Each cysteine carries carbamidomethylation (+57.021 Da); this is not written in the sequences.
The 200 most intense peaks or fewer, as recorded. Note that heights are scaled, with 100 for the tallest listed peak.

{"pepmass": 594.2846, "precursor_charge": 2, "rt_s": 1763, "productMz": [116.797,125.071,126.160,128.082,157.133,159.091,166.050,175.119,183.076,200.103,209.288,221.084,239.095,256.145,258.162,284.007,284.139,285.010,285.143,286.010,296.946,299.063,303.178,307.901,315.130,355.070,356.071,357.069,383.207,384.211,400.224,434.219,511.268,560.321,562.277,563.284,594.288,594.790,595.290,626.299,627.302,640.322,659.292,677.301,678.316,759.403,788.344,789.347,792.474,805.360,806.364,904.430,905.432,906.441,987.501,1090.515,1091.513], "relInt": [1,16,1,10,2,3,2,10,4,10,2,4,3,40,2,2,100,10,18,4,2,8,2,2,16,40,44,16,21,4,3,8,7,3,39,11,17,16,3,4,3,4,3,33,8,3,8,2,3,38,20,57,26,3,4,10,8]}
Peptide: PWVQDQMQR (confident)
Calculated mass: 1186.5553 Da | Intensity explained: 69% | Backbone bonds with an ion: 8 of 8 | Protein: NudC domain-containing protein 2 (NUDCD2, Q8WVJ2) | Protein positions: 112-120 | Species: Homo sapiens | Order not fixed by the main ion series: none
Interpreted peaks: immonium W (159.091); y1 (175.119); a2 (256.145); b2 (284.139); b2 iso1 (285.143); y2 (303.178); b3 (383.207); b3 iso1 (384.211); y3 (434.219); b4 (511.268); y4 (562.277); y4 iso1 (563.284); precursor++ (594.288); precursor++ iso1 (594.790); precursor++ iso2 (595.290); b5 (626.299); b5 iso1 (627.302); y5-H2O (659.292); y5 (677.301); y6-NH3 (788.344); y6-NH3 iso1 (789.347); y6 (805.360); y6 iso1 (806.364); y7 (904.430); y7 iso1 (905.432); y7 iso2 (906.441); y8 (1090.515); y8 iso1 (1091.513)

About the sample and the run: Species sampled: Homo sapiens. Frag. method: HCD.